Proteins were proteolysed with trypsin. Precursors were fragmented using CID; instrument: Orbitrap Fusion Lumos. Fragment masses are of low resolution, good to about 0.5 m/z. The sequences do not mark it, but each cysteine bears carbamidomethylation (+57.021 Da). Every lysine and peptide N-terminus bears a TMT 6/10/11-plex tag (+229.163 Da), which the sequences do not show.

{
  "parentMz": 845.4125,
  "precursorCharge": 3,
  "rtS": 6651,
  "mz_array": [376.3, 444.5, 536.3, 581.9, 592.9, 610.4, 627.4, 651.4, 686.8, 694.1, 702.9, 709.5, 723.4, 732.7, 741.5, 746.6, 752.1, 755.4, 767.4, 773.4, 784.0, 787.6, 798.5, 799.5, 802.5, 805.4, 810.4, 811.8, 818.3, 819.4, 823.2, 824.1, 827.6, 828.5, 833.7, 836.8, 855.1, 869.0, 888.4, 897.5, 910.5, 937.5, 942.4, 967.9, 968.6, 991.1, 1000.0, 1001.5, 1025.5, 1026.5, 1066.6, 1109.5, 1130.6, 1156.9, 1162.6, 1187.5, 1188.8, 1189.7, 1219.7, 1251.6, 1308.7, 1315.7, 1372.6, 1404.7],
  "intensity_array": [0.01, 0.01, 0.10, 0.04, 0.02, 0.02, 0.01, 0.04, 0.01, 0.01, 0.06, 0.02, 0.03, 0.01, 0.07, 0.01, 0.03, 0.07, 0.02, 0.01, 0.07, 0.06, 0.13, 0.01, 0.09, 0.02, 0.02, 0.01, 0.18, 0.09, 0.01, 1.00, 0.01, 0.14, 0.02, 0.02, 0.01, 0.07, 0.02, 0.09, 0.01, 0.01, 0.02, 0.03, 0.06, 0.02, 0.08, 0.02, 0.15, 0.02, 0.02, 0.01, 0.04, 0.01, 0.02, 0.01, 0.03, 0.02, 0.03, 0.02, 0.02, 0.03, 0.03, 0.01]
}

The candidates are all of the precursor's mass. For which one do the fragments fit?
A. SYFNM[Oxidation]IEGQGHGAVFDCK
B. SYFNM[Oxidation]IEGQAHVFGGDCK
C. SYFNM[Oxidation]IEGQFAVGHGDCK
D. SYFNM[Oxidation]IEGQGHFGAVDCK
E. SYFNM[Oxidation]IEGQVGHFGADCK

SYFNM[Oxidation]IEGQGHGAVFDCK, labeled A. Number of matched b and y ions: 30 for A, 21 for B, 20 for C, 26 for D and 20 for E.

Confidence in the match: high, 99%
Marked peaks:
536.3  y2
581.9  y8^2
651.4  y3
702.9  y11^2
723.4  b4-H2O
741.5  b4
755.4  b11^2
784.0  b12^2
798.5  y4
799.5  y4 13C
824.1  y13^2
869.0  b14^2
888.4  b5
897.5  y5
942.4  b15^2
968.6  y6
1000.0  b16^2
1001.5  b6
1025.5  y7
1026.5  y7 13C
1130.6  b7
1219.7  y9
1315.7  b9
1372.6  b10
1404.7  y11